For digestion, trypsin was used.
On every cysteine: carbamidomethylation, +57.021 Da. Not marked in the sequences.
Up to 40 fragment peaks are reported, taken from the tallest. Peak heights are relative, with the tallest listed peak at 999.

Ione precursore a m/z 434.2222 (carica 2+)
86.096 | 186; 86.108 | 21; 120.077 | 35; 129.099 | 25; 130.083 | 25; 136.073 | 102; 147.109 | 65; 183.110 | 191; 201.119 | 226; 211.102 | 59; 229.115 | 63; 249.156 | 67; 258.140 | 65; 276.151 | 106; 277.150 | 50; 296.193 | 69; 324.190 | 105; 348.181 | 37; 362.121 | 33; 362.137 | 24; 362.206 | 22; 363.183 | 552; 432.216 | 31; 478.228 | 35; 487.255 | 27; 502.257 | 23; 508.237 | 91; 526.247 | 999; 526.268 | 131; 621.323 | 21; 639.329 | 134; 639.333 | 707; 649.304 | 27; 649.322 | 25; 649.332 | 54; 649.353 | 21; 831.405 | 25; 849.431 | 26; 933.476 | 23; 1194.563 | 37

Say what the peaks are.
147.109 [y1+ +K]; 276.151 [y2+ +E]; 363.183 [y3+ +S]; 526.247 [y4+ +Y]; 639.333 [y5+ +I]; 229.115 [b2+ +EV]; 129.099 [y1-H2O+]; 130.083 [y1-NH3+]; 258.140 [y2-H2O+]; 508.237 [y4-H2O+]; 621.323 [y5-H2O+]; 211.102 [b2-H2O+]; 324.190 [b3-H2O+]; 487.255 [b4-H2O+]; 201.119 [a2+]; 249.156 [int IY-CO]; 277.150 [int IY]; 86.096 [L/I immonium]; 136.073 [Y immonium]

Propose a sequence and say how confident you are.
EVIYSEK
Confidence: confident
Alternative assignments: none

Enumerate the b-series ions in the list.
b2.

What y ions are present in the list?
y1, y2, y3, y4 and y5.